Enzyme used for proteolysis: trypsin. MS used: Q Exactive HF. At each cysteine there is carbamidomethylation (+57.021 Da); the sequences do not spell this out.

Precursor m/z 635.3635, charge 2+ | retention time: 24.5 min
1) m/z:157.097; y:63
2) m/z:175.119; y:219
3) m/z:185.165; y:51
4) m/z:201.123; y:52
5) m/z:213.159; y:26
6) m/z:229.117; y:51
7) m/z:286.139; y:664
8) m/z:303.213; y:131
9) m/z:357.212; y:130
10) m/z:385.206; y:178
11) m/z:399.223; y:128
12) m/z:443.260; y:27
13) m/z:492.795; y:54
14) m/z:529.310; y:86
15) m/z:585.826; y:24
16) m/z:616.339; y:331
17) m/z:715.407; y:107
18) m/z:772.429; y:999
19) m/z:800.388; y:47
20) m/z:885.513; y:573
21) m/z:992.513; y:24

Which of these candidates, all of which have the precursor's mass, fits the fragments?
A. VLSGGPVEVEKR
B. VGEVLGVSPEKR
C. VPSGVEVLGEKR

Candidate B. b and y ions matched to peaks: 5 for A, 13 for B and 3 for C.

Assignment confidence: near certain, 99%
Fragment assignments: 772.43 y7, 286.14 b3, 885.51 y8, 616.34 y5, 175.12 y1, 385.21 b4, 303.21 y2, 357.21 a4, 399.22 int(GEVL), 715.41 y6, 529.31 y4, 157.10 b2, 492.80 y9^2, 201.12 int(EV-CO), 185.17 int(VL-CO), 229.12 int(EV), 443.26 y8^2, 213.16 int(VL), 585.83 y11^2